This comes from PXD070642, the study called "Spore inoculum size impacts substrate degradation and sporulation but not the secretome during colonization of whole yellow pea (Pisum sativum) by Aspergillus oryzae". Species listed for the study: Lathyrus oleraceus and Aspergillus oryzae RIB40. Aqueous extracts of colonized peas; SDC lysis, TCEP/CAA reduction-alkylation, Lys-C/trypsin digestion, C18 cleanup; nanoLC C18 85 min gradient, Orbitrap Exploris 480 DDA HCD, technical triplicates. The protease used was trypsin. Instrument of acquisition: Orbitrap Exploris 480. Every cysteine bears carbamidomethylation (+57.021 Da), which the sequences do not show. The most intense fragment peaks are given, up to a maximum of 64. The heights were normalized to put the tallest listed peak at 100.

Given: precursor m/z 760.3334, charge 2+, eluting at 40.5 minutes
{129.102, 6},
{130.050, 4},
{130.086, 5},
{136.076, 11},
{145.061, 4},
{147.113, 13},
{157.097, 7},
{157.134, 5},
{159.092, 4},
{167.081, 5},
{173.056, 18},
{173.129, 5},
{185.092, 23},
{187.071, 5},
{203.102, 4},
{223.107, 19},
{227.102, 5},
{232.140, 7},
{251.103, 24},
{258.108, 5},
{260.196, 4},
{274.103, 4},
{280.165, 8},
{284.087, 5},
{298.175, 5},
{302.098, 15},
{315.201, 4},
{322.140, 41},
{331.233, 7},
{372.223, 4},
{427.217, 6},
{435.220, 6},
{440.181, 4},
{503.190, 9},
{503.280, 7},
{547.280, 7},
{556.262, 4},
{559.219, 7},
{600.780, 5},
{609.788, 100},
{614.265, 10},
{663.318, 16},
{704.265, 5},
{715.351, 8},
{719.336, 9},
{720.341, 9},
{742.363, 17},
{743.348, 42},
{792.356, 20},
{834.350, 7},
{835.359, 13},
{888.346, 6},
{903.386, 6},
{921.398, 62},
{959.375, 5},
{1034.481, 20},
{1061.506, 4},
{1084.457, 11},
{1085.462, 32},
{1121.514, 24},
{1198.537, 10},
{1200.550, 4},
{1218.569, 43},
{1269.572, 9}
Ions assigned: 147.113 y1, 260.196 y2, 331.233 y3, 503.280 y5, 663.318 y6, 792.356 y7, 921.398 y8, 1034.481 y9, 1121.514 y10, 1218.569 y11, 609.788 y11^2, 173.056 b2, 302.098 b3, 129.102 y1-H2O, 130.086 y1-NH3, 903.386 y8-H2O, 1200.550 y11-H2O, 600.780 y11-H2O^2, 284.087 b3-H2O, 145.061 a2, 274.103 a3, 157.097 int(PS-CO), 167.081 int(PS-H2O), 185.092 int(PS), 187.071 int(GE), 227.102 int(EP), 280.165 int(PSI-H2O), 298.175 int(PSI), 427.217 int(EPSI), 556.262 int(PSIEE)
Match: DGEPSIEECGDALK (confidence 0.99)
Modified residues: only the fixed ones | Formula: C61H98N16O27S | Intensity explained: 56% | From protein: DNA, SC012 (AO090012000164, Q2UDI1) | Neutral mass: 1518.652 Da | Residues the ladder does not order: D1-G2, G10-D11